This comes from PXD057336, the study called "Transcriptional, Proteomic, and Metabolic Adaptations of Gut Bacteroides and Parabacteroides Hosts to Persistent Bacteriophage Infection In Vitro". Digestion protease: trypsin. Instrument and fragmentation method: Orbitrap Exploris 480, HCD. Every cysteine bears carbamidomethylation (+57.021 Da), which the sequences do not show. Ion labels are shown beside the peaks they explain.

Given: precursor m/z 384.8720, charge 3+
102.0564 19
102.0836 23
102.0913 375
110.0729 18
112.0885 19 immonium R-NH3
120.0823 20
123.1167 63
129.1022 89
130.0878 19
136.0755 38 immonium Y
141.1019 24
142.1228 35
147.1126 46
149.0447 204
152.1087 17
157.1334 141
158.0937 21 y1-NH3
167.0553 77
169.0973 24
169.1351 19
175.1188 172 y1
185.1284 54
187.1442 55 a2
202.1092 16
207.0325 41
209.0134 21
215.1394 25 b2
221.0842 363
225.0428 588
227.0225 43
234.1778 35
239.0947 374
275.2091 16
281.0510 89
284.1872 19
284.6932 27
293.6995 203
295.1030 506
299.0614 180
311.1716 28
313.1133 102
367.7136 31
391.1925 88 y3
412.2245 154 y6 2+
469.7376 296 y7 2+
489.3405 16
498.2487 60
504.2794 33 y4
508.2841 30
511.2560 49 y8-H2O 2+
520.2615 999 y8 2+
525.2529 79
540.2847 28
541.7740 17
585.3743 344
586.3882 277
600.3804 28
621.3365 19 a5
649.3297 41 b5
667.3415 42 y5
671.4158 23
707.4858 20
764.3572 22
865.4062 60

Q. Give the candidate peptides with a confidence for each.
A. LTDRYITDR (99%)

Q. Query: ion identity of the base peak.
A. Ion: y8 2+. m/z: 520.2615. Corresponds to the last 8 residues (TDRYITDR), charge 2+.

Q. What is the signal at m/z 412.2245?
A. The peak at m/z 412.2245 belongs to y6 2+, i.e. the last 6 residues (RYITDR), charge 2+.

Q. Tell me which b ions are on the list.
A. b2 and b5.